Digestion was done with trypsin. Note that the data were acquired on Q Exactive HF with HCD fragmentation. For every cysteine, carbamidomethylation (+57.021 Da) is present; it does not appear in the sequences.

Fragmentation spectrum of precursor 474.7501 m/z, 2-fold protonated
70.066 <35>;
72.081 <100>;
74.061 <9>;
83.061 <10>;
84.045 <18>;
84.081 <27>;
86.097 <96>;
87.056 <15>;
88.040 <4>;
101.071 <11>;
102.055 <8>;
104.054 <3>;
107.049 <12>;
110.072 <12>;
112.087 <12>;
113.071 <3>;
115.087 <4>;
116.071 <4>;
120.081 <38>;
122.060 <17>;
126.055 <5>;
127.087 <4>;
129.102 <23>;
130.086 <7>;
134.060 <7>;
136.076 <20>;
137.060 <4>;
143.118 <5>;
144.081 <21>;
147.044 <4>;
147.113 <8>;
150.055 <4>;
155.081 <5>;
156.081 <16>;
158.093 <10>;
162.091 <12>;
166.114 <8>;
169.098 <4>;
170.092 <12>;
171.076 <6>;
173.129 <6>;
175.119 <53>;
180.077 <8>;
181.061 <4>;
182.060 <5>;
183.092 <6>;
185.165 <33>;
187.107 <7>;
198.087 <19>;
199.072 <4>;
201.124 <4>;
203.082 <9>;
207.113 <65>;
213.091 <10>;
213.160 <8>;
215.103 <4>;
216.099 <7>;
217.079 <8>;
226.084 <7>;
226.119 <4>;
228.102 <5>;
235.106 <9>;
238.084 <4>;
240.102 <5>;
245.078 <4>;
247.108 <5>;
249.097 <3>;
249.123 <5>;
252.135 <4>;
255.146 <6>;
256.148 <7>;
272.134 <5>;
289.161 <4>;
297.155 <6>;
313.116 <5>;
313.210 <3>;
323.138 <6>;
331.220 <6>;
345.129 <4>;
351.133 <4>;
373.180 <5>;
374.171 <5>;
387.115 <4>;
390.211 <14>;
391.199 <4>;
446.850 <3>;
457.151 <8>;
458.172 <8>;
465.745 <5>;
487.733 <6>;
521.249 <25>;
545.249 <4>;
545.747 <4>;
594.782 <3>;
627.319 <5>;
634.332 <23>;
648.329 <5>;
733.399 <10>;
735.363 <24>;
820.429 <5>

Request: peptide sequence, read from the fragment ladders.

Converting the precursor at m/z 474.7501 (2+) to neutral mass gives 947.486 Da.

Reading from the C-terminal end, the y series starts at water plus a proton (19.018):
y1 175.119: +156.101 = R
y2 289.161: +114.042 = N
y3 390.211: +101.050 = T
y4 521.249: +131.038 = M
y5 634.332: +113.083 = L/I
y6 733.399: +99.067 = V
y7 820.429: +87.030 = S
From the final y ion to the whole peptide (MH+): 128.06 = Q

The matching sequence is QSVLMTNR, which has a calculated mass of 947.486 Da. The ladders do not distinguish L from I.

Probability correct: 0.99
Explained peaks: y1 175.119, y2 289.161, y3 390.211, y4 521.249, y5 634.332, y6 733.399, y7 820.429, b2 216.099, y1-NH3 158.093, y2-NH3 272.134, y3-NH3 373.180, b2-H2O 198.087, b2-NH3 199.072, b3-H2O 297.155, a1 101.071, prec-H2O++ 465.745, immonium V 72.081, immonium T 74.061, immonium Q-NH3 84.045, immonium L/I 86.097, immonium N 87.056, immonium M 104.054, immonium R-NH3 112.087